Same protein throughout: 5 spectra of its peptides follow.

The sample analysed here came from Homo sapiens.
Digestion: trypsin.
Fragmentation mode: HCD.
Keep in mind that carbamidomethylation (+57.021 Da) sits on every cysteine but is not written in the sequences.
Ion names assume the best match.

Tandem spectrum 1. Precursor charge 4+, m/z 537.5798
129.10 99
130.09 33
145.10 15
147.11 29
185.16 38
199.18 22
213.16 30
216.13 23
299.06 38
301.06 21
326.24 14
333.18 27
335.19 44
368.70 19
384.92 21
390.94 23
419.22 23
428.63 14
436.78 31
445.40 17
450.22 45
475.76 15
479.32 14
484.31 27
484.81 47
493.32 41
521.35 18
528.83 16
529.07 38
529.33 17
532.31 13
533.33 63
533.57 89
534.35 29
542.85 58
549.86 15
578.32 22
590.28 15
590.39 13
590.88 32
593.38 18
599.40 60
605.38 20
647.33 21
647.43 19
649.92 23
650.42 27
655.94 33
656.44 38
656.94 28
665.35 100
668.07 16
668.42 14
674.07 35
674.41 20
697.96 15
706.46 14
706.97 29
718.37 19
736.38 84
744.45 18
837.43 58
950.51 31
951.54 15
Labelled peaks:
mz,ion
147.11,y1
335.19,y3
450.22,y4
578.32,y5
665.35,y6
333.18,y6^2
736.38,y7
368.70,y7^2
837.43,y8
419.22,y8^2
950.51,y9
475.76,y9^2
532.31,y10^2
744.45,b6
436.78,b7^2
493.32,b8^2
542.85,b9^2
599.40,b10^2
655.94,b11^2
706.46,b12^2
129.10,y1-18
130.09,y1-17
647.33,y6-18
718.37,y7-18
484.31,b8-18^2
484.81,b8-17^2
534.35,b9-17^2
590.39,b10-18^2
590.88,b10-17^2
647.43,b11-17^2
697.96,b12-17^2
533.33,parent-17^4
185.16,int. LV-28
213.16,int. LV
216.13,int. SK
326.24,int. LVL
529.33,int. PRKF
533.57,parent-17^4 M+1
656.44,b11^2 M+1
Top candidate: KPRKFSKLVLLTASKDSTK [99%]

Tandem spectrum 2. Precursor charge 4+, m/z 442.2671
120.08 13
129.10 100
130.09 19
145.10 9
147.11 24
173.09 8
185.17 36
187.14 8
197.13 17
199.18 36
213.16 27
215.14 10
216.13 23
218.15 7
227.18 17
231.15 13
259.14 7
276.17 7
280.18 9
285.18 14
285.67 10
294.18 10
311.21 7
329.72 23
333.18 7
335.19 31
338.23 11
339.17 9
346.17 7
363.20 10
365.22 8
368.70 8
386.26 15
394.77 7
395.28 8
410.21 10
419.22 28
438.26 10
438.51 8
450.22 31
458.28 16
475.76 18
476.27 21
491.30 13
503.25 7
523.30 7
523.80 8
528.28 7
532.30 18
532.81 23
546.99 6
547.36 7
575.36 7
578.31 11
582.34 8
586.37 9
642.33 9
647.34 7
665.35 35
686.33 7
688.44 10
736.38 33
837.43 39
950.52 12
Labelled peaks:
mz,ion
147.11,y1
335.19,y3
450.22,y4
578.31,y5
665.35,y6
333.18,y6^2
736.38,y7
368.70,y7^2
837.43,y8
419.22,y8^2
950.52,y9
475.76,y9^2
532.30,y10^2
276.17,b2
363.20,b3
491.30,b4
129.10,y1-18
130.09,y1-17
647.34,y6-18
410.21,y8-18^2
523.30,y10-18^2
259.14,b2-17
346.17,b3-17
586.37,b5-18
294.18,b5-17^2
145.10,int. TA-28
173.09,int. TA
185.17,int. LV-28
187.14,int. LT-28
197.13,int. LT-18
199.18,int. LL-28
213.16,int. LV
215.14,int. LT
216.13,int. SK
227.18,int. LL
120.08,Imm-F
476.27,y9^2 M+1
523.80,y10-18^2 M+1
532.81,y10^2 M+1
Top candidate: KFSKLVLLTASKDSTK [99%]

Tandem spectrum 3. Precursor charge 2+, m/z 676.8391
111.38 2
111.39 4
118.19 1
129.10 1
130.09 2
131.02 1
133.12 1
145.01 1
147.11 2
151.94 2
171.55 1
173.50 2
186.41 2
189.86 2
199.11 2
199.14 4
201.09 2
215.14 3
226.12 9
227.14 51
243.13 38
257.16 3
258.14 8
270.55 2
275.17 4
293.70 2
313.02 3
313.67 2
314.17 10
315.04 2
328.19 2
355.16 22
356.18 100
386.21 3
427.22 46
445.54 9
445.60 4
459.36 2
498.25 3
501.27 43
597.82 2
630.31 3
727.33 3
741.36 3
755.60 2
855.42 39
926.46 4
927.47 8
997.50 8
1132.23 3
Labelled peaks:
mz,ion
147.11,y1
275.17,y2
501.27,y4
630.31,y5
855.42,y7
926.46,y8
997.50,y9
227.14,b2
356.18,b3
427.22,b4
498.25,b5
129.10,y1-18
130.09,y1-17
257.16,y2-18
258.14,y2-17
386.21,y3-18
199.14,a2
328.19,a3
201.09,int. EA
215.14,int. IE-28
226.12,int. PQ
243.13,int. IE
314.17,int. IEA
355.16,int. PQE
Top candidate: [Acetyl]-AIEAAPQEPEQK [99%]

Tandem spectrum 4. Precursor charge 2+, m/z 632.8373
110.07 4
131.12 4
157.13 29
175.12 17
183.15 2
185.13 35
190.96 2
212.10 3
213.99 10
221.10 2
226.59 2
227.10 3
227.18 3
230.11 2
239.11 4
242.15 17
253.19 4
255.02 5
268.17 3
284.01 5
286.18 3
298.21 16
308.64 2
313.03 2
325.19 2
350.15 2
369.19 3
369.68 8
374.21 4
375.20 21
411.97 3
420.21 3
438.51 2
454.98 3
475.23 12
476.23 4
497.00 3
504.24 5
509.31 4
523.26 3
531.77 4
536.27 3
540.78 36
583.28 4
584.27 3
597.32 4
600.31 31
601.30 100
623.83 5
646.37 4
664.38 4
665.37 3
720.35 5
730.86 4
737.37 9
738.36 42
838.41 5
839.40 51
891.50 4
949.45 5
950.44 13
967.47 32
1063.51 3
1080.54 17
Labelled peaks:
mz,ion
175.12,y1
375.20,y3
504.24,y4
601.30,y5
738.36,y6
369.68,y6^2
839.40,y7
420.21,y7^2
967.47,y8
1080.54,y9
540.78,y9^2
597.32,y10^2
185.13,b2
298.21,b3
664.38,b6
583.28,y5-18
584.27,y5-17
720.35,y6-18
949.45,y8-18
950.44,y8-17
475.23,y8-18^2
1063.51,y9-17
531.77,y9-18^2
509.31,b5-18
646.37,b6-18
157.13,a2
623.83,parent-18^2
212.10,int. QT-18
221.10,int. TH-18
227.10,int. PE
227.18,int. LL
230.11,int. QT
239.11,int. TH
242.15,int. LQ
110.07,Imm-H
Top candidate: ALLQTHPEAQ[Deamidated]R [99%]

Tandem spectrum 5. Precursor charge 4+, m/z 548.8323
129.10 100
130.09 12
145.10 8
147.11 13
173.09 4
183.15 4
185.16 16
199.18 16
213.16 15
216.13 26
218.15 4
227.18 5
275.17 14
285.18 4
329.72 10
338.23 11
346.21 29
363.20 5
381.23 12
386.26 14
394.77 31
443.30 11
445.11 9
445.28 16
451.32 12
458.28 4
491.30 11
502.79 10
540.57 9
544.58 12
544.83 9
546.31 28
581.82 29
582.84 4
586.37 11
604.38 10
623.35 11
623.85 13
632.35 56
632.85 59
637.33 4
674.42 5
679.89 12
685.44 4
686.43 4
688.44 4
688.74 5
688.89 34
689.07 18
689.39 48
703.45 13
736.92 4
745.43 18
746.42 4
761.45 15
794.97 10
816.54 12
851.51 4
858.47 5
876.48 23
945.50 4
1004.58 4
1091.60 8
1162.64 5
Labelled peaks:
mz,ion
147.11,y1
218.15,y2
275.17,y3
346.21,y4
445.28,y5
674.42,y7
761.45,y8
381.23,y8^2
876.48,y9
1004.58,y10
502.79,y10^2
1091.60,y11
546.31,y11^2
1162.64,y12
581.82,y12^2
632.35,y13^2
688.89,y14^2
745.43,y15^2
794.97,y16^2
851.51,y17^2
458.28,y18^4
688.74,y20^3
363.20,b3
491.30,b4
604.38,b5
703.45,b6
816.54,b7
129.10,y1-18
130.09,y1-17
858.47,y9-18
623.35,y13-18^2
679.89,y14-18^2
736.92,y15-17^2
586.37,b5-18
685.44,b6-18
544.58,parent-17^4
145.10,int. TA-28
173.09,int. TA
185.16,int. LV-28
199.18,int. LL-28
213.16,int. LV
216.13,int. SK
227.18,int. LL
544.83,parent-17^4 M+1
623.85,y13-18^2 M+1
632.85,y13^2 M+1
689.39,y14^2 M+1
Top candidate: KFSKLVLLTASKDSTKVAGAK [99%]

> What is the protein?
FLYWCH family member 2 (FLYWCH2, Q96CP2).

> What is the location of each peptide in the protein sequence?
KPRKFSKLVLLTASKDSTK (35-53), KFSKLVLLTASKDSTK (38-53), KFSKLVLLTASKDSTKVAGAK (38-58), ALLQTHPEAQR (79-89), AIEAAPQEPEQK (90-101).

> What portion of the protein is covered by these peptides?
47 of the 140 residues, or 34%.